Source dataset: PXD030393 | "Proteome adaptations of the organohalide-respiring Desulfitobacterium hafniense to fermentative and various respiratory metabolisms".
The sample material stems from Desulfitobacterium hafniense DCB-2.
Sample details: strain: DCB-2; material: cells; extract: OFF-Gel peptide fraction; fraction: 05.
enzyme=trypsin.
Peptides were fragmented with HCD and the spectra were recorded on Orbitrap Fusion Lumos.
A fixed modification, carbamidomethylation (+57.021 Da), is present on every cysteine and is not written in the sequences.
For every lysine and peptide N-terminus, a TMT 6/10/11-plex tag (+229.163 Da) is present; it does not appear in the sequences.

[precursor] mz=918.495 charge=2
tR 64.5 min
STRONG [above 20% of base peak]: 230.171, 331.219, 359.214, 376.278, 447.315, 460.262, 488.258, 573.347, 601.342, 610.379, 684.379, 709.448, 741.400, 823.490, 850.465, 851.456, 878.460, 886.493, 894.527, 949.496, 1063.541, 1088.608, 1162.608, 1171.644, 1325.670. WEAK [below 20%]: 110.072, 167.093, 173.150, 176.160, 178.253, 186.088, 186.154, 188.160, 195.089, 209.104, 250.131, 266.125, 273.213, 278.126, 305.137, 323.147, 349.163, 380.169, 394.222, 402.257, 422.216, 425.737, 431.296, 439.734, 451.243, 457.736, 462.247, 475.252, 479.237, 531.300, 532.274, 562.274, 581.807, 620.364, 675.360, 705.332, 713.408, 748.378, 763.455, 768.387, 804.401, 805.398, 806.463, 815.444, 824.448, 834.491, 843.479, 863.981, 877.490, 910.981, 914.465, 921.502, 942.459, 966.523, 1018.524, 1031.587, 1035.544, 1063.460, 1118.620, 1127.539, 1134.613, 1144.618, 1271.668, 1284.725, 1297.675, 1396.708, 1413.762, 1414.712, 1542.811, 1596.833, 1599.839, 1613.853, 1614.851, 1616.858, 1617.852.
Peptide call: EELM(+15.99)GHANVYAK 99%
Elemental formula: C75[13C]8H132N18[15N]2O24S; Theoretical neutral mass: 1834.9653 Da; Bond coverage: 11 of 11; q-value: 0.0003; From protein: Cupin 2 conserved barrel domain protein (Dhaf_0788, B8FWW6); Position in protein: 29-40; Species: Desulfitobacterium hafniense; Precursor neutral mass: 1834.975 Da
What each peak is: 110.072: imm(H) | 167.093: int. GH-CO | 186.088: int. AN | 195.089: int. GH | 209.104: int. HA | 230.171: whole tag | 266.125: int. GHA | 323.147: int. HAN | 331.219: a1 | 359.214: b1 | 376.278: y1 | 380.169: int. GHAN | 422.216: int. HANV | 447.315: y2 | 460.262: a2 | 488.258: b2 | 573.347: a3 | 601.342: b3 | 610.379: y3 | 684.379: b4-CH4SO | 709.448: y4 | 741.400: b5-CH4SO | 748.378: b4 | 805.398: b5 | 806.463: y5-NH3 | 823.490: y5 | 878.460: b6-CH4SO | 886.493: p-CH4SO++ | 894.527: y6 | 914.465: a6 | 942.459: b6 | 949.496: b7-CH4SO | 1031.587: y7 | 1063.541: b8-CH4SO | 1088.608: y8 | 1127.539: b8 | 1162.608: b9-CH4SO | 1171.644: y9-CH4SO | 1284.725: y10-CH4SO | 1325.670: b10-CH4SO | 1396.708: b11-CH4SO